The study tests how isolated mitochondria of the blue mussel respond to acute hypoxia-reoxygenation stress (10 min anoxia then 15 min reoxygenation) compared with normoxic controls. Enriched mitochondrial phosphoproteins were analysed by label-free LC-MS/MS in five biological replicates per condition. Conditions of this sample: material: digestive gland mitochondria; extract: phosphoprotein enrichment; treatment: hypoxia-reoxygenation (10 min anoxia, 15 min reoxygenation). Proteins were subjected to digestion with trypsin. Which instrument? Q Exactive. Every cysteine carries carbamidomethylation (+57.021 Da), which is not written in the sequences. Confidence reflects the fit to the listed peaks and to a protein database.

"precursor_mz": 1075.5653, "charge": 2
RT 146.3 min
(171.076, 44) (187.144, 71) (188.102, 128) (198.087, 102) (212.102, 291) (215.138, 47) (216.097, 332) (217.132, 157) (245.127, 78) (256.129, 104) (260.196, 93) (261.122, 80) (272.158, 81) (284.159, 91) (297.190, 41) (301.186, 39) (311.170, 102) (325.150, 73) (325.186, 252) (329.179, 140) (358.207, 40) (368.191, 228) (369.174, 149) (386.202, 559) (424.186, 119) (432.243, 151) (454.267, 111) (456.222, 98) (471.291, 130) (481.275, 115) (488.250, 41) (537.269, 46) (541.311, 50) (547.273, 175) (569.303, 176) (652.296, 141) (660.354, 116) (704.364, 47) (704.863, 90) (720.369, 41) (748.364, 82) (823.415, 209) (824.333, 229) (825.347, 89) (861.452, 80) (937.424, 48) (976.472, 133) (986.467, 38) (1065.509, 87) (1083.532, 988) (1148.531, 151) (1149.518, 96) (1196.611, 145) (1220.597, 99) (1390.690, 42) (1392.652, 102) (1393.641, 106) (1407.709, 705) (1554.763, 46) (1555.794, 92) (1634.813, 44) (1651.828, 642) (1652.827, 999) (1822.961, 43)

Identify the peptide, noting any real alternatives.
  NTLGLPFPNLPYYIDGDIK (prob. 99%)

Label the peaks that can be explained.
  187.144 internal TL-CO
  188.102 a2
  198.087 b2-H2O
  212.102 internal PN
  215.138 internal TL
  216.097 b2
  217.132 internal PF-CO
  245.127 internal PF
  260.196 y2
  261.122 internal PY
  272.158 internal TLG
  301.186 a3
  311.170 b3-H2O
  325.186 internal PNL
  329.179 b3
  358.207 a4
  368.191 b4-H2O
  369.174 b4-NH3
  386.202 b4
  424.186 internal PYY
  432.243 y4
  456.222 internal PFPN
  481.275 b5-H2O
  488.250 internal NLPY
  537.269 internal LPYY
  547.273 y5
  569.303 internal PFPNL
  652.296 internal PYYID
  660.354 y6
  704.364 y12^2
  748.364 internal PNLPYY
  823.415 y7
  1083.532 y9
  1196.611 y10
  1390.690 y12-NH3
  1407.709 y12
  1554.763 y13
  1634.813 y14-NH3
  1651.828 y14
  1652.827 y14 iso1